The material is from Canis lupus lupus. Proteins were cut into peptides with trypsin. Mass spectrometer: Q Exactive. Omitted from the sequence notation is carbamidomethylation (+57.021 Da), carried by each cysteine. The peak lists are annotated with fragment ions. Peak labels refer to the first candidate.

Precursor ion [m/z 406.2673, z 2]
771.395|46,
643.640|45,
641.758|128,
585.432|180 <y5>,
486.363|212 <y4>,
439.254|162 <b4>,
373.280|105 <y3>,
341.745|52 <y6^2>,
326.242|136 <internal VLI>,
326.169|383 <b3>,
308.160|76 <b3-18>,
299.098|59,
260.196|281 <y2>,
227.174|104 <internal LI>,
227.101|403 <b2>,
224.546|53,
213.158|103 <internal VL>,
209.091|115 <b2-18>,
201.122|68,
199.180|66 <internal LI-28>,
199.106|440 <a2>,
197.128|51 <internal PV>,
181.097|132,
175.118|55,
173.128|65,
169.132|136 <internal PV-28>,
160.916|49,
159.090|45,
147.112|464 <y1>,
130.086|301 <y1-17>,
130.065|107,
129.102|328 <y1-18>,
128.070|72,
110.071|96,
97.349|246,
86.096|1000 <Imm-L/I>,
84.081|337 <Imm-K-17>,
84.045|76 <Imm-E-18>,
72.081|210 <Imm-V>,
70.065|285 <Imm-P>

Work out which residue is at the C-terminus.
Lysine, written K.

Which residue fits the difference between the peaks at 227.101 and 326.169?
The spacing comes out at 99.068. That corresponds to valine (V), residue mass 99.068.

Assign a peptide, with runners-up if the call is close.
#1 EPVLILK 0.99